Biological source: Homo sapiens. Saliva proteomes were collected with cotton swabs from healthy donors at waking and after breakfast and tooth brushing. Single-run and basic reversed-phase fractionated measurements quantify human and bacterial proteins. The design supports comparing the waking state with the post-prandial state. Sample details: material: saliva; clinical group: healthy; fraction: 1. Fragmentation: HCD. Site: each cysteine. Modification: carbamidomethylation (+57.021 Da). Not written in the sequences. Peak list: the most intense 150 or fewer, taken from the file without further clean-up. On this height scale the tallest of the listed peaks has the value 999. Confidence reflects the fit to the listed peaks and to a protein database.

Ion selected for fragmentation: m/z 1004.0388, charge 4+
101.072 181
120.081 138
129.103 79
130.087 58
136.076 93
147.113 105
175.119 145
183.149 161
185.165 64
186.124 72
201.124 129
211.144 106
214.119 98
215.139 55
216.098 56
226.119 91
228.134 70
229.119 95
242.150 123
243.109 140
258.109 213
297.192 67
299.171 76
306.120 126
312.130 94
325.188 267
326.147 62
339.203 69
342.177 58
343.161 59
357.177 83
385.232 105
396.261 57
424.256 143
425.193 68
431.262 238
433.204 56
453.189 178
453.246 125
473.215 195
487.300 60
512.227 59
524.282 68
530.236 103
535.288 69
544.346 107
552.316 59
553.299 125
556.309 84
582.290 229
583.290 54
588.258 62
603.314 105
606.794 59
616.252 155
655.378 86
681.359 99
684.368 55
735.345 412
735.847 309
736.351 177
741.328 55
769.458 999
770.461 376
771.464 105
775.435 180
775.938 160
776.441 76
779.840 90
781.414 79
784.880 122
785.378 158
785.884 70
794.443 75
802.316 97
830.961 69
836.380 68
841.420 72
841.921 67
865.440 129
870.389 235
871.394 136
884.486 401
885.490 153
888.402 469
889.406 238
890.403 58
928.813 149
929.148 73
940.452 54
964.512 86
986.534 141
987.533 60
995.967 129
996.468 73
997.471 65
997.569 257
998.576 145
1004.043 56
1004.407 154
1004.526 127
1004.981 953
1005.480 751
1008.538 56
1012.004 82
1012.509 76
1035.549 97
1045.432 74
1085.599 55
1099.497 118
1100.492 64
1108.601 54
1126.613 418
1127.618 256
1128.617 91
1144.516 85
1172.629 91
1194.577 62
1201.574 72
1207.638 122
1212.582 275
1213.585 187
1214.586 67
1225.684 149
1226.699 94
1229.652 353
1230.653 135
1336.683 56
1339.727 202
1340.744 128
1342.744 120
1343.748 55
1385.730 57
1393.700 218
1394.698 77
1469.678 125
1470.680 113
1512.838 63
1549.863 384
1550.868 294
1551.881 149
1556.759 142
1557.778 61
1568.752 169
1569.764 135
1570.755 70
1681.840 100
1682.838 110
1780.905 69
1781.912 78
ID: GGPGGFGPGGFPGGIQEVIVNQSLLQPLNVEIDPQIGQVK - 99%
Mods: none
Molecular formula: C181H286N48O55
Theoretical neutral mass: 4012.1058 Da
Precursor error: +5.0 ppm
Explained intensity: 57%
Backbone bonds with an ion: 21 of 39
Protein: Keratin, type II cytoskeletal 2 oral (KRT76, Q01546)
Measured neutral mass: 4012.126 Da
Stretches of unproven order: G1-G5, P8-G10, P12-G14, Q16-E17, N21-Q26, P27-L28, P34-Q35, G37-V39
Fragment annotation:
101.072,Imm-Q
120.081,Imm-F
129.103,y1-H2O
130.087,y1-NH3
147.113,y1
183.149,internal PL-CO
186.124,internal VN-CO
201.124,internal SL
211.144,internal PL
214.119,internal VN
216.098,internal QS
226.119,internal QP
228.134,internal LN
229.119,internal EV
242.150,internal IQ
243.109,internal NQ
258.109,internal QE
299.171,internal GIQ
325.188,internal PLN
326.147,b5
339.203,internal LQP
342.177,internal VNQ
343.161,internal NVE
357.177,internal QEV
385.232,y7++
424.256,internal PLNV
431.262,y4
453.246,internal QPLN
473.215,b6
512.227,b7-H2O
524.282,internal PQIGQ
530.236,b7
544.346,y5
553.299,internal PLNVE
582.290,internal PGGIQE
583.290,internal PGGIQE M+1
655.378,y6-NH3
741.328,b10
769.458,y7
770.461,y7 M+1
771.464,y7 M+2
775.435,y14++
775.938,y14++ M+1
776.441,y14++ M+2
870.389,b11-H2O
871.394,b11-H2O M+1
884.486,y8
885.490,y8 M+1
888.402,b11
889.406,b11 M+1
890.403,b11 M+2
997.569,y9
998.576,y9 M+1
1004.043,precursor++++
1099.497,b14
1100.492,b14 M+1
1108.601,y10-H2O
1126.613,y10
1127.618,y10 M+1
1128.617,y10 M+2
1194.577,b15-H2O
1212.582,b15
1213.585,b15 M+1
1214.586,b15 M+2
1225.684,y11
1339.727,y12
1469.678,b17
1470.680,b17 M+1
1549.863,y14
1550.868,y14 M+1
1551.881,y14 M+2
1568.752,b18
1569.764,b18 M+1
1570.755,b18 M+2
1681.840,b19
1682.838,b19 M+1
1780.905,b20
1781.912,b20 M+1